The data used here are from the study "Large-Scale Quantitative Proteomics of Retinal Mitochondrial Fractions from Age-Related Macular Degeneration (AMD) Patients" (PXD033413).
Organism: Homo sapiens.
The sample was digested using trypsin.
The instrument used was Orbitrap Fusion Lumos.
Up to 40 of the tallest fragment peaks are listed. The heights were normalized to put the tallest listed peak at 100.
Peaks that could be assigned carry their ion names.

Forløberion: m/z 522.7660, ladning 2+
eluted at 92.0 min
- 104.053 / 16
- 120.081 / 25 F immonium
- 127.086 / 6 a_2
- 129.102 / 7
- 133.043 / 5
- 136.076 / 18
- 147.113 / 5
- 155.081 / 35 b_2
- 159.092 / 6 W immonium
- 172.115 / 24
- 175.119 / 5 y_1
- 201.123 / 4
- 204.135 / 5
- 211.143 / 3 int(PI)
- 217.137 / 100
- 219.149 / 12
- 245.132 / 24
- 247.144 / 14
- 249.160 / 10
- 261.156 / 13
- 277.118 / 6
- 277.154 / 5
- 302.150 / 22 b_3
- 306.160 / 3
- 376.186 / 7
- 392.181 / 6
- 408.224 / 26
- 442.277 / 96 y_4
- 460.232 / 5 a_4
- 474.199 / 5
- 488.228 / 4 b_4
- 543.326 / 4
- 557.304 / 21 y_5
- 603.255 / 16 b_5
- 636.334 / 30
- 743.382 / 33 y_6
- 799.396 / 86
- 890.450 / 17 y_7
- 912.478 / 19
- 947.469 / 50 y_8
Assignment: PGFWDPIGR, 99%
Chemical formula: C50H69N13O12; Calculated monoisotopic mass: 1043.5189 Da; Share of listed intensity explained: 43%; Backbone bonds with an ion: 6 of 8; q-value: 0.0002; Measured neutral mass: 1043.517 Da; Order not shown by the fragments: P6-G8